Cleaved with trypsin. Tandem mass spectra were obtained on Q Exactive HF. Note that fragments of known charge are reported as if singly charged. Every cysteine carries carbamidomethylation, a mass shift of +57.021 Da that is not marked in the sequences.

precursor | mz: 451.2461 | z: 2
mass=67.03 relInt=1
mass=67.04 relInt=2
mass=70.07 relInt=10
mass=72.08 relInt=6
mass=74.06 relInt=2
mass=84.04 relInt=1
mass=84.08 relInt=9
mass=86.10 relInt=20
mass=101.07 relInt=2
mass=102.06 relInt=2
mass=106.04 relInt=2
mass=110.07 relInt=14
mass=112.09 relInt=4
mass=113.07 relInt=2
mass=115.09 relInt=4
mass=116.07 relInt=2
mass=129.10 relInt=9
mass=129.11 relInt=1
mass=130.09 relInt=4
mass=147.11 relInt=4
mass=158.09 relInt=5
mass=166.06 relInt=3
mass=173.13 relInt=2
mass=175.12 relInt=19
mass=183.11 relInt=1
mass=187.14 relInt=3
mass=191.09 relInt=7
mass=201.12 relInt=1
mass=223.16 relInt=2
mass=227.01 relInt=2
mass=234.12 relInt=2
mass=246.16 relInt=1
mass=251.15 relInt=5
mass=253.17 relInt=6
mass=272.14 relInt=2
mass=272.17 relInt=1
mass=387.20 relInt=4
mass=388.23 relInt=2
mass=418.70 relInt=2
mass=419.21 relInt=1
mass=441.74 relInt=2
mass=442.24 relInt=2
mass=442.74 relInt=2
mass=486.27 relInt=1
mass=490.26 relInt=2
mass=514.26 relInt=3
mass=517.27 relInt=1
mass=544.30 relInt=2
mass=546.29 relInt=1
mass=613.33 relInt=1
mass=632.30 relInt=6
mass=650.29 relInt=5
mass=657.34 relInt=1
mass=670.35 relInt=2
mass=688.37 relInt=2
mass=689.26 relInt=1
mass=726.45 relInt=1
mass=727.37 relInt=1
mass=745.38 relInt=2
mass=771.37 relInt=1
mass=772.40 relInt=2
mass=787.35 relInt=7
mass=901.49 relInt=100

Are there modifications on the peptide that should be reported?
Negative.

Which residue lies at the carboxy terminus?
R, that is, arginine.

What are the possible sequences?
IRDEVGGR, 99%

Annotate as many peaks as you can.
  175.12 y_1
  388.23 y_4
  517.27 y_5
  632.30 y_6
  514.26 b_4
  613.33 b_5
  670.35 b_6
  727.37 b_7
  158.09 y_1-NH3
  272.14 y_3-NH3
  771.37 y_7-NH3
  253.17 b_2-NH3
  486.27 a_4
  442.24 precursor-H2O++
  442.74 precursor-NH3++
  72.08 V immonium
  84.04 E-H2O immonium
  86.10 L/I immonium
  102.06 E immonium
  112.09 R-NH3 immonium
  129.11 R immonium

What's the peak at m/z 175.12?
What appears at m/z 175.12 is y_1, namely the last residue (R), charge 1+.

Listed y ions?
y1, y4, y5 and y6.

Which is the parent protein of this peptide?
histidine kinase (cseC1, A0ABY3Z0S9), residues 181 to 188.